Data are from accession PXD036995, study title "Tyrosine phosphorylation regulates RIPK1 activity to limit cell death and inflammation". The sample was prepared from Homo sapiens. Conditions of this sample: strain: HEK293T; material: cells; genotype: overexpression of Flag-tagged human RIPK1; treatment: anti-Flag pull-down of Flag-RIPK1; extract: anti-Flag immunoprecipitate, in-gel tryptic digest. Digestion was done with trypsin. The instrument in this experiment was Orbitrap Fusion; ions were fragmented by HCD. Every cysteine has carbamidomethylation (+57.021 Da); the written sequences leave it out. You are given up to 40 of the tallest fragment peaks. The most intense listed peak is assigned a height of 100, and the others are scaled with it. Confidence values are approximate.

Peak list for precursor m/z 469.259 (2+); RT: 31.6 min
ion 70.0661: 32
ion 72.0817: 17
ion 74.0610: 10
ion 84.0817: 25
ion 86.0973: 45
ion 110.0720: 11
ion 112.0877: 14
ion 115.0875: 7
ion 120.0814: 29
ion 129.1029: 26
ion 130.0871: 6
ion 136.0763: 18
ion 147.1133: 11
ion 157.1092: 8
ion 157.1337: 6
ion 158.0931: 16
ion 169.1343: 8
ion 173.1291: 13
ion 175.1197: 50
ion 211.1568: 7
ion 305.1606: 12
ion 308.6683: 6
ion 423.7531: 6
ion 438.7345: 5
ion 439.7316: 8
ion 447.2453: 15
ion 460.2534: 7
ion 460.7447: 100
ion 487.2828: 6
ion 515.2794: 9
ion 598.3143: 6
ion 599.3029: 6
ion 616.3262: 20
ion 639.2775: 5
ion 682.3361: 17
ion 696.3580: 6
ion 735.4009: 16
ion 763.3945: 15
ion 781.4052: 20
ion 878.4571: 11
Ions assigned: [(175.1197, "y1"), (682.3361, "y5"), (781.4052, "y6"), (515.2794, "b4"), (616.3262, "b5"), (308.6683, "b5++"), (763.3945, "b6"), (157.1092, "y1-H2O"), (158.0931, "y1-NH3"), (305.1606, "y2-NH3"), (598.3143, "b5-H2O"), (599.3029, "b5-NH3"), (487.2828, "a4"), (735.4009, "a6"), (460.2534, "precursor-H2O++"), (460.7447, "precursor-NH3++"), (72.0817, "immonium V"), (74.0610, "immonium T"), (112.0877, "immonium R-NH3"), (120.0814, "immonium F")]
Sequence: RVCVTFR (prob. 99%)
PTMs: only the fixed ones; Formula: C40H68N14O10S; Intensity explained: 59%; Backbone bonds with an ion: 5 of 6; Source protein: Alpha-ketoglutarate-dependent dioxygenase alkB homolog 4 (ALKBH4, Q9NXW9); Protein positions: 265-271; Residues the ladder does not order: C3-V4